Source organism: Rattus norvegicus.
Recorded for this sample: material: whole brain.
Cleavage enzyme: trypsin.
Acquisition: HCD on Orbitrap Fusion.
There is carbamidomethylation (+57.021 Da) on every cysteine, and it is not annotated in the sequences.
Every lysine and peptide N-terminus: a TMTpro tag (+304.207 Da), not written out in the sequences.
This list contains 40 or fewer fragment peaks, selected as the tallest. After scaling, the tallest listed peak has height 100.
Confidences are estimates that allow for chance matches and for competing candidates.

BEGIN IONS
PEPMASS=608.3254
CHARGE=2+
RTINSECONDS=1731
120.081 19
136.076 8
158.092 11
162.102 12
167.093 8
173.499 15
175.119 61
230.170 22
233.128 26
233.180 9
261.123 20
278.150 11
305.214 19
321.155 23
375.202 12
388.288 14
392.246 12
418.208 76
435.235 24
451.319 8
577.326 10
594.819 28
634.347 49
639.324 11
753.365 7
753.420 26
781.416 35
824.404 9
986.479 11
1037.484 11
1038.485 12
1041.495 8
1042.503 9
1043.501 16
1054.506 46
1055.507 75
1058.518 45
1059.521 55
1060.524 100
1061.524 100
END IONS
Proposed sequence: SANGFPYR
P(correct): 0.99
Formula: C49[13C]7H83N13[15N]2O15; Mass error: -0.5 ppm; Protein match: Microtubule-associated protein 2 (Map2, P15146); Protein positions: 44-51
Interpreted peaks: 120.081 imm. F, 136.076 imm. Y, 158.092 y1-17, 175.119 y1, 305.214 cleaved tag, 321.155 y2-17, 392.246 b1, 418.208 y3-17, 435.235 y3, 577.326 b3, 634.347 b4, 639.324 y5, 753.365 y6, 753.420 a5, 781.416 b5, 824.404 y7